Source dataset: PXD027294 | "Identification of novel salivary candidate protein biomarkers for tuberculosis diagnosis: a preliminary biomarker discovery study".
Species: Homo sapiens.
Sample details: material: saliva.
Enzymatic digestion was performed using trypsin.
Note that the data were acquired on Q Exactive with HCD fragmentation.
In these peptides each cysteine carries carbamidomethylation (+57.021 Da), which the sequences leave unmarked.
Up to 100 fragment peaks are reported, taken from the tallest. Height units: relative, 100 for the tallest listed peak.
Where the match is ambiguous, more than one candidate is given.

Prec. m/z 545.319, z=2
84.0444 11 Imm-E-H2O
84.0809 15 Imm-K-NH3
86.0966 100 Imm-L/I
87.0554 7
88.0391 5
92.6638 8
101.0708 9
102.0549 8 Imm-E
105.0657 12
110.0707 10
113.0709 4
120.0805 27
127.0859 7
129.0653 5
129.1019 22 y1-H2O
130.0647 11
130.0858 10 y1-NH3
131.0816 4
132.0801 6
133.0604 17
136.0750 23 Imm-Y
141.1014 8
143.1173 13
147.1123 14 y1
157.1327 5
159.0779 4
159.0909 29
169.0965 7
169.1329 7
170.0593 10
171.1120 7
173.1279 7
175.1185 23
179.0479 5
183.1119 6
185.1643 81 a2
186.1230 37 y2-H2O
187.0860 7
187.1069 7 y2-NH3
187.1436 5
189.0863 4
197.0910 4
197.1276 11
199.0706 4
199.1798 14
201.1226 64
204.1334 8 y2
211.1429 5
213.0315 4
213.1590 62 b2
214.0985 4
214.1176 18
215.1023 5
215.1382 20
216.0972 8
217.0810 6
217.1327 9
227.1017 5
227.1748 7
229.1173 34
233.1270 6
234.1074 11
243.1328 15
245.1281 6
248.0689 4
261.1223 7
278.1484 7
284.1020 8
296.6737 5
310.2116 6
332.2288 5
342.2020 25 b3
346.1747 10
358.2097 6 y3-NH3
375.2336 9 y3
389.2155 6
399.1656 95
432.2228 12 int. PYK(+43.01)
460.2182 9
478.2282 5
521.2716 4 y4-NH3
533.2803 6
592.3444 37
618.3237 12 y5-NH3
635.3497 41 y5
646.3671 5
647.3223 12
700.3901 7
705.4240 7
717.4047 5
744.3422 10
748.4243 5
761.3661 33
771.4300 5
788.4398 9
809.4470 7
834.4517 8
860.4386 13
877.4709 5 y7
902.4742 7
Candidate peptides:
#1 VLEIPYK(+43.01)GK - very likely, 90%
Molecular formula: C51H84N12O14 | Calculated monoisotopic mass: 1088.6230 Da | Share of listed intensity explained: 37% | Bond coverage: 6 of 8 | Measured neutral mass: 1088.623 Da | Order not shown by the fragments: V1-L2, P5-Y6